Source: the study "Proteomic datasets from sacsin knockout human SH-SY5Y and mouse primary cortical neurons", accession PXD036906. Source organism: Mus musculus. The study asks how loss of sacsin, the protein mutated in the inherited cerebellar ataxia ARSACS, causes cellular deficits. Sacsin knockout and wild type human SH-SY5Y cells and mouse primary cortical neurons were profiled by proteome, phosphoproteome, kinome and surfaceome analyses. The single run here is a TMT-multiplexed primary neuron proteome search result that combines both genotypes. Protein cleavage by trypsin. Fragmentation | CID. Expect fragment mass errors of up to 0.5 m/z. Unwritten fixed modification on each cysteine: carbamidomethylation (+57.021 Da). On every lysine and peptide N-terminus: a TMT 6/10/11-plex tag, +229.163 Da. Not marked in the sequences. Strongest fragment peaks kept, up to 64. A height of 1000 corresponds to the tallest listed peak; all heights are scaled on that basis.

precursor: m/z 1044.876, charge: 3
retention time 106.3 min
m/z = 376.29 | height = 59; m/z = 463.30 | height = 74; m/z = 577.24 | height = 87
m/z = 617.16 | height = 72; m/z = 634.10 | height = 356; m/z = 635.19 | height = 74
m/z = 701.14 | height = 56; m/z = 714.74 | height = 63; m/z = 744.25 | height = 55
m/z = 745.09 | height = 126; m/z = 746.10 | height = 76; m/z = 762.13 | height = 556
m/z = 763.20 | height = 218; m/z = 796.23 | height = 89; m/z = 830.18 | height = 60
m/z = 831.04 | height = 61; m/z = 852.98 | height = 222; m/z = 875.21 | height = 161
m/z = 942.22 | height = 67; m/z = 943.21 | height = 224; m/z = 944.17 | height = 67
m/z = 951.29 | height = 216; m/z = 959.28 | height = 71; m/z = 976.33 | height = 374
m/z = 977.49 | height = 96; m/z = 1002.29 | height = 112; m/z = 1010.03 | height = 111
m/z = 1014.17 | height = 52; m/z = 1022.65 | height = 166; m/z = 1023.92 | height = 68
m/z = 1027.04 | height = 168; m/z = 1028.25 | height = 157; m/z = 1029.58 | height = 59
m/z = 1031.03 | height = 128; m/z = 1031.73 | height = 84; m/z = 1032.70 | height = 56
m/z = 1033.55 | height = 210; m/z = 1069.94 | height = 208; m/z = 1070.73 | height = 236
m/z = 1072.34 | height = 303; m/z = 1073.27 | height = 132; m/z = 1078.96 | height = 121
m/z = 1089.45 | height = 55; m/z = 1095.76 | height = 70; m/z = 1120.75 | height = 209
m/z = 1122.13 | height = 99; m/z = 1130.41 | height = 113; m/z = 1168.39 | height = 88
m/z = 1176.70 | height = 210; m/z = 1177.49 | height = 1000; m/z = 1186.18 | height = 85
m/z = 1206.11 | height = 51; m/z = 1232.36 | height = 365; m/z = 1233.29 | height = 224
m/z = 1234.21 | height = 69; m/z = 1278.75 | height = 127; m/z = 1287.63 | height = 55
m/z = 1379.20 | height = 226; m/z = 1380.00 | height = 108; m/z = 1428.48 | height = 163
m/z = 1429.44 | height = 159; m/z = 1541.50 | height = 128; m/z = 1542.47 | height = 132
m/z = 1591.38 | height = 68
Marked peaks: 577.24 -> y3 | 617.16 -> y4-NH3 | 634.10 -> y4 | 635.19 -> y4 M+1 | 701.14 -> b4 | 714.74 -> b10 2+ | 744.25 -> y5-H2O | 745.09 -> y5-NH3 | 746.10 -> y5-NH3 M+1 | 762.13 -> y5 | 763.20 -> y5 M+1 | 796.23 -> y13 2+ | 830.18 -> b5 | 852.98 -> y14 2+ | 875.21 -> y6 | 943.21 -> b6 | 944.17 -> b6 M+1 | 951.29 -> y16 2+ | 959.28 -> y7-NH3 | 976.33 -> y7 | 977.49 -> y7 M+1 | 1031.03 -> y17 2+ | 1069.94 -> b17-H2O 2+ | 1072.34 -> b7 | 1073.27 -> b7 M+1 | 1078.96 -> b17 2+ | 1089.45 -> y8 | 1177.49 -> b19-H2O 2+ or b19-NH3 2+ | 1186.18 -> b19 2+ | 1232.36 -> b8 | 1233.29 -> b8 M+1 | 1278.75 -> b21 2+ | 1287.63 -> y10-H2O | 1379.20 -> b23 2+ | 1428.48 -> b10 | 1429.44 -> b10 M+1 | 1541.50 -> b11 | 1542.47 -> b11 M+1
Candidate sequences:
1. TQLEEIECPVLNDGDTLTIQGNSK, secure, 99%
Molecular formula: C127[13C]8H224N32[15N]2O48S | Calculated mass: 3131.6062 Da | Bonds covered: 14 of 23 | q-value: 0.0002 | From protein: Aftiphilin (Aftph, Q80WT5) | Position in protein: 243-266 | Neutral mass: 3131.606 Da | Stretches of unproven order: T1-E4, P9-V10, N12-T16, N22-S23